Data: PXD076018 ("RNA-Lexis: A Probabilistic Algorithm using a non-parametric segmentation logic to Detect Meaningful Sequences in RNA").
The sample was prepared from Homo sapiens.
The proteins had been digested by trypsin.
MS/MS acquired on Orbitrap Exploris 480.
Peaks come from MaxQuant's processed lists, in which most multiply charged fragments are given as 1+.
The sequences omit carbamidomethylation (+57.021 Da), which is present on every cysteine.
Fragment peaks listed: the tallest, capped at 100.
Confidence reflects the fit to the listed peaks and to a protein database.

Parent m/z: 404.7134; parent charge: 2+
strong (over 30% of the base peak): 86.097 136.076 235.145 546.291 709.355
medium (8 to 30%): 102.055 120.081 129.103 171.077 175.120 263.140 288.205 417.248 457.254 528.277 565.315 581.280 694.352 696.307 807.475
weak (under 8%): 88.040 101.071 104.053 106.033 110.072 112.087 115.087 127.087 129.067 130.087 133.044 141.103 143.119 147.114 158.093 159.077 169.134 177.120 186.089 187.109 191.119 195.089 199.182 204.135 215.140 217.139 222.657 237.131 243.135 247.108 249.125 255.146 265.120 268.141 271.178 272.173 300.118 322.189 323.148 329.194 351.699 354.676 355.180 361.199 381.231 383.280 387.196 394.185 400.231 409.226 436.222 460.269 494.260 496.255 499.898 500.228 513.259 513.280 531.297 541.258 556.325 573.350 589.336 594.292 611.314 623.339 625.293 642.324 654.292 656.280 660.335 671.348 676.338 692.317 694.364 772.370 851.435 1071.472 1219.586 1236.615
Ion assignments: 546.29 = y5, 709.36 = y6, 136.08 = imm(Y), 235.15 = a2, 86.10 = imm(L/I), 129.10 = y1-H2O, 528.28 = y5-H2O, 263.14 = b2, 147.11 = y1, 355.18 = y6++, 88.04 = imm(D), 130.09 = y1-NH3, 204.14 = y2, 187.11 = y2-NH3
Putative peptide: VYNDIGK
P(correct): 60%
Other candidates: none in contention
Precursor neutral mass: 807.412 Da